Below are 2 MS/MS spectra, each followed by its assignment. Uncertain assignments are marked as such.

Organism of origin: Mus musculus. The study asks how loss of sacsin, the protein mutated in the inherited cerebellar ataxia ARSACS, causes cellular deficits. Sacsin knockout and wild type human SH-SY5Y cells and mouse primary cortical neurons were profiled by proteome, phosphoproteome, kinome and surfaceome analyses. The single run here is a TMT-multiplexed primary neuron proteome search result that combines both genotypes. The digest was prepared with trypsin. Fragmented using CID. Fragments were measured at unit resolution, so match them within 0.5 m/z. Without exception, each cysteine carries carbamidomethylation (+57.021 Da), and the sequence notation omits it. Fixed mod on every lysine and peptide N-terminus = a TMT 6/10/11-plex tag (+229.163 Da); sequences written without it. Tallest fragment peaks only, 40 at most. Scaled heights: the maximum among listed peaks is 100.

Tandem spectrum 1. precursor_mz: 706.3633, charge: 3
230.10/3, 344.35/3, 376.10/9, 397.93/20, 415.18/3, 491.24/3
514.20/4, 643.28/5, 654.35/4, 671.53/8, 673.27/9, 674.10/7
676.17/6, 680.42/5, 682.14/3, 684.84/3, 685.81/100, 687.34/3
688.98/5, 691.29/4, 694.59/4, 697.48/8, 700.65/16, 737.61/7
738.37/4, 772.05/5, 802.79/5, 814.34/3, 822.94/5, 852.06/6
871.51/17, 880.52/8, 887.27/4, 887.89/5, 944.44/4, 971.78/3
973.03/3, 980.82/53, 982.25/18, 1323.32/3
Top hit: NAVEECVYEFRDK, 99%
Elemental formula: C87[13C]8H147N21[15N]2O29S
Cleavages seen: 8 of 12
Measured neutral mass: 2116.068 Da
Order not shown by the fragments: C6-E9, F10-R11
Identified fragments: 376.10 y1; 397.93 y4++ or b2-NH3; 415.18 b2; 491.24 y2; 514.20 b3; 643.28 b4; 673.27 y8++; 700.65 prec-H2O+++; 737.61 y9++; 852.06 y11++; 871.51 b12++; 887.27 y12++; 1323.32 b9

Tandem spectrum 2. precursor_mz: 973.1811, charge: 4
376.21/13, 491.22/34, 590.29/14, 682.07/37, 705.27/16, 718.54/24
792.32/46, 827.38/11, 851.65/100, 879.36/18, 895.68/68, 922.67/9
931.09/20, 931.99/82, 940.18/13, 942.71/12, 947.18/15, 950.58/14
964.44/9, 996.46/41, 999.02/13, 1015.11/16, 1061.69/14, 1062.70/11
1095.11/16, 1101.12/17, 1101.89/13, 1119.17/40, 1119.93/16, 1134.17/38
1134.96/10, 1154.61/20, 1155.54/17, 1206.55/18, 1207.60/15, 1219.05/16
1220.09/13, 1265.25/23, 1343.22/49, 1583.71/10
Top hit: VPTEEEDGS[+79.9663]SLEADMECPNQRPTESSDVDK, 40%; alternatively VPTEEEDGSS[+79.9663]LEADMECPNQRPTESSDVDK, 30%; alternatively VPT[+79.9663]EEEDGSSLEADMECPNQRPTESSDVDK, 25%
Measured neutral mass: 3888.695 Da
Identified fragments for the leading candidate: 376.21 y1; 491.22 y2; 590.29 y3; 682.07 y10++; 705.27 y4; 792.32 y5; 827.38 b13++; 851.65 y13++; 879.36 y6; 950.58 b15++; 996.46 y15++; 1015.11 b16++; 1061.69 y16++; 1095.11 b17++; 1119.17 y17++; 1154.61 y18++; 1206.55 y9; 1207.60 y9 M+1; 1219.05 y19++